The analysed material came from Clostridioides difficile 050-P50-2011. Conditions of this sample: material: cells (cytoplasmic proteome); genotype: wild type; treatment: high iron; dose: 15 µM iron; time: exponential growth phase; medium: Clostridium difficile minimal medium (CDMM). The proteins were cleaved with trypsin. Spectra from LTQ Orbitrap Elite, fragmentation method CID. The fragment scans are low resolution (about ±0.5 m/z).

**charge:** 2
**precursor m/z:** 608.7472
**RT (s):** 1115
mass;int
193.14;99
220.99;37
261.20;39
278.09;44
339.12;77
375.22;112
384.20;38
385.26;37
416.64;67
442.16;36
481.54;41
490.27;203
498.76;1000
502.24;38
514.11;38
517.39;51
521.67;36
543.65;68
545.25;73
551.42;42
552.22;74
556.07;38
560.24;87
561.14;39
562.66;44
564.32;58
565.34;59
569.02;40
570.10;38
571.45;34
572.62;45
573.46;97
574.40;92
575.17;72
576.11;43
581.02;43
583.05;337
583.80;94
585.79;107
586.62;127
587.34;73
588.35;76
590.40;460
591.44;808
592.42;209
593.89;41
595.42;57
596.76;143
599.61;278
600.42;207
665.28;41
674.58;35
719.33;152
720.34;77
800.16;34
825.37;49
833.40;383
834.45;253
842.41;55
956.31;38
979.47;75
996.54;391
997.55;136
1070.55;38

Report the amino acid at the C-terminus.
Lysine (K)

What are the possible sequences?
1. GYYNDNDNNK 0.99

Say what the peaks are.
498.76 [y8^2] | 996.54 [y8] | 833.40 [y7] | 599.61 [prec-H2O^2] | 834.45 [y7 iso1] | 490.27 [y4] | 719.33 [y6] | 997.55 [y8 iso1] | 375.22 [y3] | 193.14 [a2] | 720.34 [y6 iso1] | 979.47 [y8-NH3] | 587.34 [y5-NH3] | 842.41 [b7] | 825.37 [b7-NH3] | 261.20 [y2] | 1070.55 [b9] | 384.20 [b3] | 956.31 [b8] | 220.99 [b2]

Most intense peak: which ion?
The peak at m/z 498.76 is assigned to y8^2, which represents the last 8 residues (YNDNDNNK), charge 2+.

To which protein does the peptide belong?
Penicillin-binding protein 1A (mrcA, A0AAX3GY17), residues 2 to 11; number of other genes with the same peptide: 2.

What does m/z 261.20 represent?
For m/z 261.20, the assignment is y2: the last 2 residues (NK), charge 1+.